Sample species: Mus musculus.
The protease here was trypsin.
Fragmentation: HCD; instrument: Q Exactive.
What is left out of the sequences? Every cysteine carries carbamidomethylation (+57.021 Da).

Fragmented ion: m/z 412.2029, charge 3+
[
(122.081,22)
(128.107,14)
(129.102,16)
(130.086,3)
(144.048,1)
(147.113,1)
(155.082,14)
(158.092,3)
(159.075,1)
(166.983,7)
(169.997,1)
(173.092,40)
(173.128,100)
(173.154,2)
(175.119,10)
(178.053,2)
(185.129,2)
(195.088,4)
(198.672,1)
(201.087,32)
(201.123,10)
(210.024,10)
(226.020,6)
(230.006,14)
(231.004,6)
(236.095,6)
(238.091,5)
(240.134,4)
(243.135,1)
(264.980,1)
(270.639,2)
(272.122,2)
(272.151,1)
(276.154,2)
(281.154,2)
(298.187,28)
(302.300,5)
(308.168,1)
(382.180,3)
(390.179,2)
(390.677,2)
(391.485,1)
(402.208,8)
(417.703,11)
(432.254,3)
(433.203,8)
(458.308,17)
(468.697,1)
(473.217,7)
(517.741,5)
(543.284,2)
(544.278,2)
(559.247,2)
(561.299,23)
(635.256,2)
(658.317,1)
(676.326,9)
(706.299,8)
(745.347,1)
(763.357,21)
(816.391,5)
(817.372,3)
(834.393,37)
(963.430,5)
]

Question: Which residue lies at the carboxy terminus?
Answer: Lysine, symbol K.

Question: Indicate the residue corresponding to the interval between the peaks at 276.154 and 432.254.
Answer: The separation is 156.100, consistent with arginine (R) at residue mass 156.101.

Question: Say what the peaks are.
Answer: 147.113 is y1; 276.154 is y2; 432.254 is y3; 561.299 is y4; 281.154 is y4^2+; 676.326 is y5; 763.357 is y6; 382.180 is y6^2+; 834.393 is y7; 417.703 is y7^2+; 963.430 is y8; 517.741 is y9^2+; 201.123 is b2; 129.102 is y1-18; 130.086 is y1-17; 543.284 is y4-18; 544.278 is y4-17; 272.151 is y4-18^2+; 658.317 is y5-18; 745.347 is y6-18; 816.391 is y7-18; 817.372 is y7-17; 473.217 is y8-18^2+; 173.128 is a2; 159.075 is int(AS); 173.092 is int(AE-28); 185.129 is int(IA); 201.087 is int(AE); 272.122 is int(AEA)

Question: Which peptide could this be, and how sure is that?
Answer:
* SIAEASDEREK [99%]

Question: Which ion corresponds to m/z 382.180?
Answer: The signal at m/z 382.180 corresponds to y6^2+, namely the last 6 residues (SDEREK), charge 2+.